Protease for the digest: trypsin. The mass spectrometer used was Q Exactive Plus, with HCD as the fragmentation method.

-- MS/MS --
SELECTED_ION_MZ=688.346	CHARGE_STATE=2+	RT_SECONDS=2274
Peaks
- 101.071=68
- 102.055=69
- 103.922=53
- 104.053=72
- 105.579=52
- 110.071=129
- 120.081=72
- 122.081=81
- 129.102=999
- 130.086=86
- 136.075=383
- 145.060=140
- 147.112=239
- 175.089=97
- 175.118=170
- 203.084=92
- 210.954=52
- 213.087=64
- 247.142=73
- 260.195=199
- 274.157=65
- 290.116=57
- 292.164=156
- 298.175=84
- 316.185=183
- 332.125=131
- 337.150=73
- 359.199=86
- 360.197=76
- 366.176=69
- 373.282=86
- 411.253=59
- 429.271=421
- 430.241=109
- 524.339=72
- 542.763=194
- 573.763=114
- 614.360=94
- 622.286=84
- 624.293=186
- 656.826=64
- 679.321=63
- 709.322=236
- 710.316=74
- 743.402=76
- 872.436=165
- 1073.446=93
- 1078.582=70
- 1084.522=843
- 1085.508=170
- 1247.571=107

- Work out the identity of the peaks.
  102.055: imm(E), 136.075: imm(Y), 175.118: y1, 274.157: b2-H2O, 292.164: b2, 359.199: y3, 430.241: y4, 542.763: y10^2+, 614.360: y6, 624.293: y11^2+, 743.402: y7, 872.436: y8, 1084.522: y10, 1247.571: y11

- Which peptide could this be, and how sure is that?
  * KYPDEEAIAPSR [very high, 99%]

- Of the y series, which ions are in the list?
  y1, y3, y4, y6, y7, y8, y10 and y11.

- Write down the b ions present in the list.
  b2.

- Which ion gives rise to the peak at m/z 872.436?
  It is y8 at m/z 872.436: the last 8 residues (EEAIAPSR), charge 1+.